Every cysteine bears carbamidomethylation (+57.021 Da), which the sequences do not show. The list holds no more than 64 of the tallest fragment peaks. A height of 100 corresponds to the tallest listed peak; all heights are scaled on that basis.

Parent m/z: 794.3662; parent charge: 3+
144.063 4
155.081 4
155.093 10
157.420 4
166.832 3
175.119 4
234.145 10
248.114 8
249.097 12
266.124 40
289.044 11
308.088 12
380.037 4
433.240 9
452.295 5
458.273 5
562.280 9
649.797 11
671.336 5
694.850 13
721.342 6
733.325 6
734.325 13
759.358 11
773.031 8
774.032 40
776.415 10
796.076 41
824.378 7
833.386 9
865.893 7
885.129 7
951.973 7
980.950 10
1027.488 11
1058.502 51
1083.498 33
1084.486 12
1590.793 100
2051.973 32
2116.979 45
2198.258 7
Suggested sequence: HQGVM(+15.99)VGMGQK(+14.02)DSYVGDEAQSK - 15%; else HQGVMVGM(+15.99)GQK(+14.02)DSYVGDEAQSK - 10%; else HQGVM(+15.99)VGMGQKD(+14.02)SYVGDEAQSK - 5%
Localization is not certain.
Marked peaks for the leading candidate:
mz,ion
234.145,y2
248.114,b2-H2O
249.097,b2-NH3
266.124,b2
433.240,y4
562.280,y5
649.797,b12^2+
734.325,y7
773.031,p-CH4SO^3+
824.378,b15^2+
833.386,y8
1058.502,y20^2+
1083.498,y10
2051.973,y20-CH4SO

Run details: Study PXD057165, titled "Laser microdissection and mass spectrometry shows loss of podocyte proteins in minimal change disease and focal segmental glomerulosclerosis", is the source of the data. Source species: Homo sapiens. Sample conditions: material: kidney glomeruli (laser-microdissected, FFPE biopsy); clinical group: primary focal segmental glomerulosclerosis. Protease: trypsin. The mass spectrometer used for acquisition was Q Exactive.